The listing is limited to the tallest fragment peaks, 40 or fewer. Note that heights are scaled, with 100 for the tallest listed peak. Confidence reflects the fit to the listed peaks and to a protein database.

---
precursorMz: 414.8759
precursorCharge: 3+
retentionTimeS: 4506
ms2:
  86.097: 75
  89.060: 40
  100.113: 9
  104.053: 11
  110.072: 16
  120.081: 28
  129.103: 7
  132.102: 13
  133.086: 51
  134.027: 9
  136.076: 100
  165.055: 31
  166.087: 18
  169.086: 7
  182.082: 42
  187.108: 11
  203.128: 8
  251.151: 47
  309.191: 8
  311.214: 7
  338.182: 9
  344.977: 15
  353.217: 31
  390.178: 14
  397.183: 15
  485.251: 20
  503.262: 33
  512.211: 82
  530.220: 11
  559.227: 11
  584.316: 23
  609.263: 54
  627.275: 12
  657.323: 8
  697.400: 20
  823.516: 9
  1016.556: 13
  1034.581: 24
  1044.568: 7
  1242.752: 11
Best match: EERDPLLHSF
Match probability: 99%
Alternatives: none found
PTMs: none | Formula: C55H83N15O18 | Theoretical neutral mass: 1241.6041 Da | Mass error: +1.5 ppm | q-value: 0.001 | Species: Homo sapiens | Stretches of unproven order: E1-D4, H8-S9
Fragment ions: y1 166.087, y3 390.178, y4 503.262, b4 530.220, b5 627.275, y4-H2O 485.251, b3-H2O 397.183, b4-H2O 512.211, b5-H2O 609.263, int(LHS) 338.182, imm. L/I 86.097, imm. H 110.072, imm. F 120.081

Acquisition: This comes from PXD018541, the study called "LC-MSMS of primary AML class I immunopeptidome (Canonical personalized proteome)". The sample analysed here came from Homo sapiens. Sample conditions: material: xenograft tumor from NSG mouse; clinical group: acute myeloid leukemia; extract: MHC class I peptides. Measurement was carried out with no protease digestion. Acquired on Q Exactive HF.